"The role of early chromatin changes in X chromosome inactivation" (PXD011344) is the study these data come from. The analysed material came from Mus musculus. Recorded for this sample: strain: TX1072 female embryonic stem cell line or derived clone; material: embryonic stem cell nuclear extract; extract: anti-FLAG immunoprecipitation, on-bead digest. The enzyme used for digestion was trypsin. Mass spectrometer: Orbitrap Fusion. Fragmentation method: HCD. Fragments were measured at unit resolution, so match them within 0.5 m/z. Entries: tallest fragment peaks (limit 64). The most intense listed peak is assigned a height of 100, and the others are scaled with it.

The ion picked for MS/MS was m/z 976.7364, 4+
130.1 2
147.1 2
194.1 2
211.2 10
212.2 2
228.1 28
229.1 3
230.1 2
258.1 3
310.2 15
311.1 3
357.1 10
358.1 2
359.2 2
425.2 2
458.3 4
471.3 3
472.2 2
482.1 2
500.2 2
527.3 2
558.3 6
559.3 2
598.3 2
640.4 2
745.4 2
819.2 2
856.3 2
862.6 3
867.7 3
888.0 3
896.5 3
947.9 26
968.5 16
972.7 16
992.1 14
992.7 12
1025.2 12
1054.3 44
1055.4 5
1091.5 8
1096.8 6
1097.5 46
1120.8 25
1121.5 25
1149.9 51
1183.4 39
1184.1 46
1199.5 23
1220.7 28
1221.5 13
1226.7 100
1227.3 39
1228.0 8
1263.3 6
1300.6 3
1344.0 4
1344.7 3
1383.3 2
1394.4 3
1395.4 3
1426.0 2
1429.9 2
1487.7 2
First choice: VQETSAESVDATSHQLQELRSELLVVTQERDDYK
Match confidence: highly likely, 90%
PTMs: none
Formula: C164H267N47O63
Matched intensity: 56%
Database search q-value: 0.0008
Protein match: MORC family CW-type zinc finger protein 3 (Morc3, F7BJB9)
Position in protein: 684-717
Taxon: Mus musculus
Precursor neutral mass: 3902.916 Da
Fragment ions: y1 at 147.1; y2 at 310.2; y3 at 425.2; y8 at 1054.3; y21(2+) at 1300.6; y22(2+) at 1344.0; y23(2+) at 1394.4; y24(2+) at 1429.9; y25(2+) at 1487.7; y25(3+) at 992.1; y26(3+) at 1025.2; y29(3+) at 1120.8; y30(3+) at 1149.9; y31(3+) at 1183.4; y32(3+) at 1226.7; b2 at 228.1; b3 at 357.1; b4 at 458.3; b7 at 745.4; b2-NH3 at 211.2; y32-H2O(3+) or y32-NH3(3+) at 1220.7; precursor-H2O(4+) at 972.7; b3 13C at 358.1; y8 13C at 1055.4